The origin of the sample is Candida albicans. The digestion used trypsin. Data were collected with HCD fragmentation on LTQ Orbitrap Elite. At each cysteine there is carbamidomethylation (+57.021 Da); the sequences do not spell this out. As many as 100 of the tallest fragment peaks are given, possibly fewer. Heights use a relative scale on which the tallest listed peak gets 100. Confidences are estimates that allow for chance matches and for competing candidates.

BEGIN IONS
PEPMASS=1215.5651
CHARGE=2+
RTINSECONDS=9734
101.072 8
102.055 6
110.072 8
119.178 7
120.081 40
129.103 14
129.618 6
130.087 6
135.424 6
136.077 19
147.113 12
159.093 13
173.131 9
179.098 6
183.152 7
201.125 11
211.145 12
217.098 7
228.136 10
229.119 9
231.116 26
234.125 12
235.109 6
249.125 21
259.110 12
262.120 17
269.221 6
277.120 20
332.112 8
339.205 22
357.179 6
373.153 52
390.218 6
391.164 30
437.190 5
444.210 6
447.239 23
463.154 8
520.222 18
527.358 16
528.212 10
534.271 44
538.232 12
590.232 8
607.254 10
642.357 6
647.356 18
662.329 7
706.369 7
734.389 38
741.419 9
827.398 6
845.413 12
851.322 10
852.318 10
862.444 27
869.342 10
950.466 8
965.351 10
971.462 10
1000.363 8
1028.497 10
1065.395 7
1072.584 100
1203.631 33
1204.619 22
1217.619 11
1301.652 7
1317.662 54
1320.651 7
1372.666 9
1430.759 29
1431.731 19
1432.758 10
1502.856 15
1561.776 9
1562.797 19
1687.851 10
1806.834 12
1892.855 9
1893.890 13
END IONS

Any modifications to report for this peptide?
The answer is no.

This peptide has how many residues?
21 amino acid residues.

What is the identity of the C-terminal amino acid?
Lysine (K).

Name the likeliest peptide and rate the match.
EFNFSDEMINMPIQSLSGGWK
Probability: 99%
Not ruled out: none close

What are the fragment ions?
147.11 [y1], 390.22 [y3], 447.24 [y4], 534.27 [y5], 647.36 [y6], 734.39 [y7], 862.44 [y8], 1072.58 [y10], 1203.63 [y11], 1317.66 [y12], 1430.76 [y13], 1561.78 [y14], 277.12 [b2], 391.16 [b3], 538.23 [b4], 869.34 [b7], 1000.36 [b8], 129.10 [y1-H2O], 130.09 [y1-NH3], 845.41 [y8-NH3], 259.11 [b2-H2O], 373.15 [b3-H2O], 520.22 [b4-H2O], 607.25 [b5-H2O], 851.32 [b7-H2O], 852.32 [b7-NH3], 102.06 [a1], 249.13 [a2], 173.13 [internal SL-CO], 183.15 [internal PI-CO], 201.13 [internal SL], 211.15 [internal PI], 217.10 [internal FS-H2O], 228.14 [internal IN], 234.13 [internal FN-CO], 235.11 [internal FS], 262.12 [internal FN], 332.11 [internal SDE], 339.21 [internal PIQ], 463.15 [internal SDEM], 101.07 [Imm-Q], 120.08 [Imm-F], 159.09 [Imm-W]